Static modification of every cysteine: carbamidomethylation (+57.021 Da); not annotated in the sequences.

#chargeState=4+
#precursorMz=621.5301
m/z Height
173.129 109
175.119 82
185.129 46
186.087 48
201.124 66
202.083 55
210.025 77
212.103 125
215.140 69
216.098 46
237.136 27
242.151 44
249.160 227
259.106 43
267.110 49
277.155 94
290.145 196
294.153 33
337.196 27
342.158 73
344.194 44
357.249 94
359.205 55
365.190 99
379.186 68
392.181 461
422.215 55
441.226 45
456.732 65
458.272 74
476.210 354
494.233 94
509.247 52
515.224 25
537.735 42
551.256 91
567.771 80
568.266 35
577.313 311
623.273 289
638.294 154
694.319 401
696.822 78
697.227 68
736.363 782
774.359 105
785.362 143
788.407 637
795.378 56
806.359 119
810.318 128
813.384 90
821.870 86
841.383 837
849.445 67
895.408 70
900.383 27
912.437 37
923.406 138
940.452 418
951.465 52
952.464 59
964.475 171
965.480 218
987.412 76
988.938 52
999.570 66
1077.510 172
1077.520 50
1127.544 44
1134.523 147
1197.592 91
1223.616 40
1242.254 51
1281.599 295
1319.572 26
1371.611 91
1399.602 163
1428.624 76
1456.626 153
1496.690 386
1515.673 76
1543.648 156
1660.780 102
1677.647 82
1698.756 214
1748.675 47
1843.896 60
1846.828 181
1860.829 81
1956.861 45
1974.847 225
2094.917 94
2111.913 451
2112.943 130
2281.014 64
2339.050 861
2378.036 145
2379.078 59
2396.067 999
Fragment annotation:
mz,ion
175.119,y(1) +R
290.145,y(2) +S(+27.99)
476.210,y(4) +GE
623.273,y(5) +F
694.319,y(6) +A
841.383,y(7) +F
940.452,y(8) +V
1077.510,y(9) +H
1134.523,y(10) +G
567.771,y(10)²⁺
1281.599,y(11) +F
1496.690,y(13) +SQ
806.359,y(14)²⁺ +D
1698.756,y(15) +S
923.406,y(16)²⁺ +F
1974.847,y(17) +E
2111.913,y(18) +H
2339.050,y(21) +GGI
2396.067,y(22) +G
202.083,b(3) +SGG
259.106,b(4) +G
509.247,b(6) +IH
638.294,b(7) +E
785.362,b(8) +F
987.412,b(10) +SD
537.735,b(11)²⁺ +S
1543.648,b(15)
515.224,b(15)³⁺
821.870,b(16)²⁺ +V
895.408,b(17)²⁺ +F
1860.829,b(18) +A
696.822,y(12)-NH3²⁺
1956.861,y(17)-H2O
2094.917,y(18)-NH3
2378.036,y(22)-H2O
2379.078,y(22)-NH3
216.098,int(SQ)
237.136,int(HV)
267.110,int(HE)
342.158,int(FGH)
365.190,int(GGIH)
441.226,int(FGHV)
Match: SGGGIHEFSDSQFGHVFAFGES(+27.99)R - 0.90
Monoisotopic mass: 2482.0938 Da
Matched intensity: 56%
Backbone bonds with an ion: 21 of 22
Order not shown by the fragments: G20-E21

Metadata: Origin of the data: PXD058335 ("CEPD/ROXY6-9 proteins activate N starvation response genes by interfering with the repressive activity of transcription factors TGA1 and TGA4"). The sample is from Arabidopsis thaliana. Recorded for this sample: strain: Col-0; material: root; treatment: biotin 150 µM, 1 h; extract: streptavidin pull-down of biotinylated proteins. Proteolysis: trypsin. The peptides were measured on Q Exactive HF. Fragment m/z values are singly charged equivalents where a charge could be assigned, and as recorded otherwise.